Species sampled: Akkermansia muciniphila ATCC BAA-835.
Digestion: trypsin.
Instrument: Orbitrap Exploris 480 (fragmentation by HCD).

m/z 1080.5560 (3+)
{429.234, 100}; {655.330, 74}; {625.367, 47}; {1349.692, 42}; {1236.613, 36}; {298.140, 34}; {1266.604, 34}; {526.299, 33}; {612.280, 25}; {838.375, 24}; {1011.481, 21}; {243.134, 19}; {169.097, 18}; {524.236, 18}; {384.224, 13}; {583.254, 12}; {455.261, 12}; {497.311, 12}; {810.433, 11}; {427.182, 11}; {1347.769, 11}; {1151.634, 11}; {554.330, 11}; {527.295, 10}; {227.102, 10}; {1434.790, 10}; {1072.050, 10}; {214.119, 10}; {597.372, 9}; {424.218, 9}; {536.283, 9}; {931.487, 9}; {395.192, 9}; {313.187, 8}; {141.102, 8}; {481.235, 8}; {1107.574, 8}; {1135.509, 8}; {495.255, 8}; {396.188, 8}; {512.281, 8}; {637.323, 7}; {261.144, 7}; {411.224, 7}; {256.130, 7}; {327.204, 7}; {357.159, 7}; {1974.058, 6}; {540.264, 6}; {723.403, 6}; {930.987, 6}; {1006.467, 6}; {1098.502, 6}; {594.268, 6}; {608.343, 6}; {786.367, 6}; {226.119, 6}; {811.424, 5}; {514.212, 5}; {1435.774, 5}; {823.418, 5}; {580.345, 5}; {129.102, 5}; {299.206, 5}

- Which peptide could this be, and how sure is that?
  AAALQAVPAEKTPVSPAEEIPASPAGMPEPAEL
Estimated probability: 99%

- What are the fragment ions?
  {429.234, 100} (y(4)); {655.330, 74} (y(6)); {625.367, 47} (b(7)); {1349.692, 42} (?); {1236.613, 36} (?); {298.140, 34} (int PAE); {1266.604, 34} (y(13)); {526.299, 33} (b(6)); {612.280, 25} (?); {838.375, 24} (?); {1011.481, 21} (y(10)); {243.134, 19} (y(2)-H2O); {169.097, 18} (int PA); {524.236, 18} (int PEPAE); {384.224, 13} (int AALQ); {583.254, 12} (int PAGMPE); {455.261, 12} (b(5)); {497.311, 12} (?); {810.433, 11} (?); {427.182, 11} (int PAEE); {1347.769, 11} (b(14)); {1151.634, 11} (b(12)); {554.330, 11} (?); {527.295, 10} (?); {227.102, 10} (int PE); {1434.790, 10} (b(15)); {1072.050, 10} (?); {214.119, 10} (b(3)); {597.372, 9} (a(7)); {424.218, 9} (int PASPA); {536.283, 9} (?); {931.487, 9} (b(19) 2+ isotope); {395.192, 9} (int PEPA); {313.187, 8} (int ALQ); {141.102, 8} (int PA-CO); {481.235, 8} (?); {1107.574, 8} (?); {1135.509, 8} (?); {495.255, 8} (?); {396.188, 8} (?); {512.281, 8} (?); {637.323, 7} (y(6)-H2O); {261.144, 7} (y(2)); {411.224, 7} (y(4)-H2O); {256.130, 7} (int SPA); {327.204, 7} (b(4)); {357.159, 7} (int PAGM); {1974.058, 6} (b(20)); {540.264, 6} (y(5)-H2O); {723.403, 6} (?); {930.987, 6} (b(19) 2+); {1006.467, 6} (?); {1098.502, 6} (?); {594.268, 6} (?); {608.343, 6} (b(7)-NH3); {786.367, 6} (y(7)); {226.119, 6} (int PAG); {811.424, 5} (?); {514.212, 5} (?); {1435.774, 5} (?); {823.418, 5} (?); {580.345, 5} (?); {129.102, 5} (?); {299.206, 5} (a(4))

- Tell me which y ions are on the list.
  y2, y4, y6, y7, y10 and y13.

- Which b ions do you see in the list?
  b3, b4, b5, b6, b7, b12, b14, b15, b19 and b20.

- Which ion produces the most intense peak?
  That's y(4) at m/z 429.234, in other words the last 4 residues (PAEL), charge 1+.

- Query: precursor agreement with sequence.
  By calculation the m/z is 1080.5550, which means an error of +0.9 ppm.